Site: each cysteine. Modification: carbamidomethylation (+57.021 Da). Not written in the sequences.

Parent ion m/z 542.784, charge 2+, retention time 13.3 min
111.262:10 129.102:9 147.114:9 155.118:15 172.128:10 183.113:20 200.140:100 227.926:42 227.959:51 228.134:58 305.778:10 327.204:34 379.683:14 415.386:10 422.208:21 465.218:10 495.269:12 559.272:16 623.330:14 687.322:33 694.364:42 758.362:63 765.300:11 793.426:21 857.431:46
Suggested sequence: NLVAGAHGAM[Oxidation]K
Estimated confidence: 99%
Mods: oxidation on M10; Theoretical neutral mass: 1083.5495 Da; Bonds covered: 6 of 10; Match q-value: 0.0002; Measured neutral mass: 1083.553 Da; Residues whose order the peaks leave open: N1-L2, G5-A6, G8-M10
Marked peaks: 129.102 y1-H2O | 147.114 y1 | 200.140 a2 | 228.134 b2 | 327.204 b3 | 379.683 y8++ | 422.208 y4 | 495.269 y5-CH4SO | 559.272 y5 | 623.330 y7-CH4SO | 687.322 y7 | 694.364 y8-CH4SO | 758.362 y8 | 857.431 y9

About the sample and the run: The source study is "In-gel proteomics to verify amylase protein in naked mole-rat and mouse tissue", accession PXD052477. Species in the dataset: Mus musculus and Heterocephalus glaber. The enzyme used for digestion was trypsin. Fragmentation by HCD; spectra measured on Orbitrap Exploris 480.